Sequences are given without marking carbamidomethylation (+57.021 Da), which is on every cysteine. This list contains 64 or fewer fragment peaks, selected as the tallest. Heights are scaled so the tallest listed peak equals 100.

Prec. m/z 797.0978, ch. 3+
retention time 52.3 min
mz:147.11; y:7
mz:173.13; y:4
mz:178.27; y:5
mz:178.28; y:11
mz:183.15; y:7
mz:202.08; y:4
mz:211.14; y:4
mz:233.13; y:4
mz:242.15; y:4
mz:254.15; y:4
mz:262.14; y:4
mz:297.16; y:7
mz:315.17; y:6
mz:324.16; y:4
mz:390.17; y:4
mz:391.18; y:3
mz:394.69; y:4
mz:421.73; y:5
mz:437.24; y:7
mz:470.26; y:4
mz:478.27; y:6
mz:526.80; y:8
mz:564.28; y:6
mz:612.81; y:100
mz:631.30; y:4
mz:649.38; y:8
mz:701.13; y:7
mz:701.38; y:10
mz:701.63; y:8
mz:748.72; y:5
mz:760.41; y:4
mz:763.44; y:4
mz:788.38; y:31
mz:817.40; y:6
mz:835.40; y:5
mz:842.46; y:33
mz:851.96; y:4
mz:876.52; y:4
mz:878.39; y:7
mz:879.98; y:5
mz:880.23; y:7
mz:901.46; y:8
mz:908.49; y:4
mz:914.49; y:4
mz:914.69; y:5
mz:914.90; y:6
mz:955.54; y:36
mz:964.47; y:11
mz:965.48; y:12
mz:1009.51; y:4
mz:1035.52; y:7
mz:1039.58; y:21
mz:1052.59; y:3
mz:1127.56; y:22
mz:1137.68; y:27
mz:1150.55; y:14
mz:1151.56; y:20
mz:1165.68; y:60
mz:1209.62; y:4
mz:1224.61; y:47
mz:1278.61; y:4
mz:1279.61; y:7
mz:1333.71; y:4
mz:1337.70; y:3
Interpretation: LRCLLADLPLPPELPGGDDLSK
Confidence: strong
Molecular formula: C106H177N27O33S
Theoretical neutral mass: 2388.2723 Da
Mass error: -0.3 ppm
Matched intensity: 61%
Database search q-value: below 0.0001
Order not shown by the fragments: L1-D7, P12-E13, P15-S21
Ion assignments:
147.11  y1
788.38  y8
394.69  y8(2+)
901.46  y9
1127.56  y11
564.28  y11(2+)
1224.61  y12
612.81  y12(2+)
1337.70  y13
842.46  b7
421.73  b7(2+)
955.54  b8
478.27  b8(2+)
1052.59  b9
526.80  b9(2+)
1165.68  b10
1137.68  a10
183.15  int LP-CO
211.14  int LP
324.16  int PPE
437.24  int LPPE

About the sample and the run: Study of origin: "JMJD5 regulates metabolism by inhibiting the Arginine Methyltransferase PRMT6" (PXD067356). Species in the dataset: Homo sapiens and Mus musculus. Experimental condition: genotype: JMJD5 catalytically dead mutant. Protease: trypsin. Mass spectrometer: Orbitrap Fusion Lumos. Fragmentation method: HCD.